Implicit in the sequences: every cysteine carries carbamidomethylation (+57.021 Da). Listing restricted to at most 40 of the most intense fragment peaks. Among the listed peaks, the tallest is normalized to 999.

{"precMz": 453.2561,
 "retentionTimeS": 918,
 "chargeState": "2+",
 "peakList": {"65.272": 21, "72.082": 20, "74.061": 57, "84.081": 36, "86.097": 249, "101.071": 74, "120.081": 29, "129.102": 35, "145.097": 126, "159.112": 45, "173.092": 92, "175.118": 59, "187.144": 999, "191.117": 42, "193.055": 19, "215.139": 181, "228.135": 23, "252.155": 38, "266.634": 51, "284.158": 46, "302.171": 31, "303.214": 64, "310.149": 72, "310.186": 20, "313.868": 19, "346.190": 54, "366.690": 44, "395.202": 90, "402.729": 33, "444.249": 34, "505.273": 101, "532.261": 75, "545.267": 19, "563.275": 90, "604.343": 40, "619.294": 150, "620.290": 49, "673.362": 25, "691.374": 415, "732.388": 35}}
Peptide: TISVSDRK (firm)
Modifications: none | Chemical formula: C37H68N12O14 | Theoretical neutral mass: 904.4978 Da | Matched intensity: 65% | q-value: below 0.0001 | Protein's organism: Bacillus atrophaeus
Assignments: a(2) = 187.144, y(6) = 691.374, immonium L/I = 86.097, b(2) = 215.139, y(4) = 505.273, y(2) = 303.214, a(1) = 74.061, y(6)²⁺ = 346.190, b(3)-H2O = 284.158, y(5) = 604.343, immonium K-NH3 = 84.081, y(1)-H2O = 129.102, parent-H2O²⁺ = 444.249, y(7)²⁺ = 402.729, b(3) = 302.171, y(6)-H2O = 673.362, immonium V = 72.082

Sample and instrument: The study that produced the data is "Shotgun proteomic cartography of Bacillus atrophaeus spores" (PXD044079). The sample was taken from Bacillus atrophaeus ATCC 9372. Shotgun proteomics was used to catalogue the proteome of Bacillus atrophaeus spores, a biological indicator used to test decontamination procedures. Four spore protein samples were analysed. Protease: trypsin. MS/MS acquired on Q Exactive HF.